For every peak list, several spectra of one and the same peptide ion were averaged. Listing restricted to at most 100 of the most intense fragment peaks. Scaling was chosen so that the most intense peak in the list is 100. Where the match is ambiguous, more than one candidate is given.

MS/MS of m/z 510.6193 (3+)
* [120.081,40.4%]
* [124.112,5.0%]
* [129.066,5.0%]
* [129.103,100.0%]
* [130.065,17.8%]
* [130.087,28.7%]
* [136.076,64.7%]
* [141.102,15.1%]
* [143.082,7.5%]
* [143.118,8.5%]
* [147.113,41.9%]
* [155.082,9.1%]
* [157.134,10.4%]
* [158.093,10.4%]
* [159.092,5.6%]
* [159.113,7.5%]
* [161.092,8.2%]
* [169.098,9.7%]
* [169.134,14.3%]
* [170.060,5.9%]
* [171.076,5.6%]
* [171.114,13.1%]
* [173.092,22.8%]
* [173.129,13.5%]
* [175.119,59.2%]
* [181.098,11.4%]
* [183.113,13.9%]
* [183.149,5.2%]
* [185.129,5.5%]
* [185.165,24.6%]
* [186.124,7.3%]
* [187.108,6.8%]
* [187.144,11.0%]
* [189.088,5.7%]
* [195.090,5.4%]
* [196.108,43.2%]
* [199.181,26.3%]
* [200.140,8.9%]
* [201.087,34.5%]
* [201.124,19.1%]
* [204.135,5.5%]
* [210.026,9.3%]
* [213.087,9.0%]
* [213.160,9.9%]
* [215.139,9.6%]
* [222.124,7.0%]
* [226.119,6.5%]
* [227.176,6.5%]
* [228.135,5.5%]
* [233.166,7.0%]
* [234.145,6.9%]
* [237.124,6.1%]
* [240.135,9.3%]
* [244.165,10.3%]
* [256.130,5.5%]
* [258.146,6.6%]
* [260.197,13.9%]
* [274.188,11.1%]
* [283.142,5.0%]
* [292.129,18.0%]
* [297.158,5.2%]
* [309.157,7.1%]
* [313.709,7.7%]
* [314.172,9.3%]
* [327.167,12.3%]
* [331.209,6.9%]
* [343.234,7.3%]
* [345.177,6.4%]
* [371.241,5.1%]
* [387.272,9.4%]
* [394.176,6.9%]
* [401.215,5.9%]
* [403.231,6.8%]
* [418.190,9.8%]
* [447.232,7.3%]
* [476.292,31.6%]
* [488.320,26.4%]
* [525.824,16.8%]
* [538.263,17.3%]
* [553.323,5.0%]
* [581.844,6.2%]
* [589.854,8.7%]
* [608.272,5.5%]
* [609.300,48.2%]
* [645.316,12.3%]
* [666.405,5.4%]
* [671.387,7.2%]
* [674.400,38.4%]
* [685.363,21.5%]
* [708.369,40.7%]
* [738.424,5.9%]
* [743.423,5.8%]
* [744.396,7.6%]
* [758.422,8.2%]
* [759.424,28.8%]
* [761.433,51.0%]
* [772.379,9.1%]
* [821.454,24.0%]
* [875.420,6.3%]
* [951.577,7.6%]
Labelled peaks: 175.119 y1 +R; 274.188 y2 +V; 371.241 y3 +P; 186.124 y3(2+); 313.709 y5(2+) +VR; 951.577 y8 +PVE; 476.292 y8(2+); 525.824 y9(2+) +V; 589.854 y10(2+) +Q; 671.387 y11(2+) +Y; 189.088 b2 +ST; 158.093 y1-17; 738.424 y6-17; 171.076 b2-18; 161.092 a2; 136.076 imm Y
Leading candidate: STYQVPVEVRPVR
Match probability: 0.99
PTMs: none
Elemental formula: C68H112N20O20
Calculated monoisotopic mass: 1528.8362 Da
Bond coverage: 8 of 12
From protein: Small ribosomal subunit protein uS7 (rpsG, P02359)
Protein positions: 83-95
Order not fixed by the main ion series: S1-T2, P6-E8, V9-R10

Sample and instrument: Biological source: Escherichia coli. Fragmentation technique: HCD.